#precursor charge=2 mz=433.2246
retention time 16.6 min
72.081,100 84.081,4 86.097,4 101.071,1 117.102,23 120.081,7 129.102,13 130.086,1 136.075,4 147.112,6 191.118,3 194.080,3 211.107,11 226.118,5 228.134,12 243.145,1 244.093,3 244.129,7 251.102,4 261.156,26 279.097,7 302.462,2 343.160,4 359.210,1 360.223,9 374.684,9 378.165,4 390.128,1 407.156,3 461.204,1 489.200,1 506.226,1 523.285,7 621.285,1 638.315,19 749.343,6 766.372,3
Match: VQDYVNK
Probability correct: 0.99
Other possibilities: none found
Modifications: none
Precursor mass error: +0.6 ppm
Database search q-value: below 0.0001
From protein: Uncharacterized protein (A0A7M7G0T6)
Position in protein: 181-187
Explained peaks:
ion	m/z
imm V	72.08
imm K-NH3	84.08
imm Q	101.07
y1-H2O	129.10
y1-NH3	130.09
imm Y	136.08
y1	147.11
b2-NH3	211.11
b2	228.13
y2-H2O	243.15
internal QD	244.09
y2-NH3	244.13
internal DY-CO	251.10
y2	261.16
internal DY	279.10
b3	343.16
y3	360.22
y6-H2O++	374.68
internal DYV	378.17
internal QDY	407.16
b4-NH3	489.20
b4	506.23
y4	523.29
y5-NH3	621.29
y5	638.32
y6-NH3	749.34
y6	766.37

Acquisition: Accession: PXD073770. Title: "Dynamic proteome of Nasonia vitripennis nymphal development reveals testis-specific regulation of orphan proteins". The sample was obtained from Nasonia vitripennis. Protein digestion was performed with trypsin. Instrument = Q Exactive HF.